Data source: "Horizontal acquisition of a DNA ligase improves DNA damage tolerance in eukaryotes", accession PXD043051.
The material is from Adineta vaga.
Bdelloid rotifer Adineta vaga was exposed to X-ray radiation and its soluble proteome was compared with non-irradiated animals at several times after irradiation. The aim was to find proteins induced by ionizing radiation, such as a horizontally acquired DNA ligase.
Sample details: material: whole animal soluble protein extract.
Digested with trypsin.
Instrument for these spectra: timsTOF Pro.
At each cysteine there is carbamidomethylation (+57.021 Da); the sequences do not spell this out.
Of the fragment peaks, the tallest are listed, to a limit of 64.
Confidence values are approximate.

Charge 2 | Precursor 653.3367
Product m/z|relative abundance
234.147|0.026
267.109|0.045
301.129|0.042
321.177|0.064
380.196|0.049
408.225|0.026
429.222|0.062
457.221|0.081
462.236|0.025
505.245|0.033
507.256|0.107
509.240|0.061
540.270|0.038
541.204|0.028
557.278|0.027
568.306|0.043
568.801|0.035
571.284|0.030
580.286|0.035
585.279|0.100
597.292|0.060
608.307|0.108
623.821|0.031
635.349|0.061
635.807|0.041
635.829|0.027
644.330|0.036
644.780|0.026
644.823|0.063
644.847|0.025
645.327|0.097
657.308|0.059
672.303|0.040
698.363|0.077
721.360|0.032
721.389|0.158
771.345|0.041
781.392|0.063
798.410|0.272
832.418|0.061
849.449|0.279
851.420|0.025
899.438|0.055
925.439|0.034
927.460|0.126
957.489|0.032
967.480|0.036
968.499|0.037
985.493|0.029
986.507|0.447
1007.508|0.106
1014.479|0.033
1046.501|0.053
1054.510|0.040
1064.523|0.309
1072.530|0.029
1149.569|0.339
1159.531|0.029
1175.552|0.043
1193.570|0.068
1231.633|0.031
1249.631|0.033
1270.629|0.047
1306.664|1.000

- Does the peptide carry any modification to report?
  No, none.

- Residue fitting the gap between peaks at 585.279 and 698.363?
  Delta = 113.084; match: leucine or isoleucine (L/I) (residue mass 113.084).

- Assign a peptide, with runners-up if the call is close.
  GVYHQLTWSSK
Probability: 99%

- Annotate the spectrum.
  986.507 → y8
1149.569 → y9
849.449 → y7
721.389 → y6
608.307 → y5
507.256 → y4
585.279 → b5
645.327 → parent-NH3 2+ M+1
457.221 → b4
698.363 → b6
321.177 → y3
644.823 → parent-NH3 2+
429.222 → a4
832.418 → y7-NH3
301.129 → internal YH
1054.510 → b9-H2O
968.499 → y8-H2O
967.480 → b8-H2O
644.330 → parent-H2O 2+
580.286 → b10 2+
957.489 → a8
985.493 → b8
1072.530 → b9
234.147 → y2
Further peaks fit a co-eluting peptide: LEHEYINNFK, 2+, precursor 653.83. Ions: b3 380.196, y3 408.225, b4 509.240, y5 635.349, b5 672.303, y7 927.460, y8 1064.523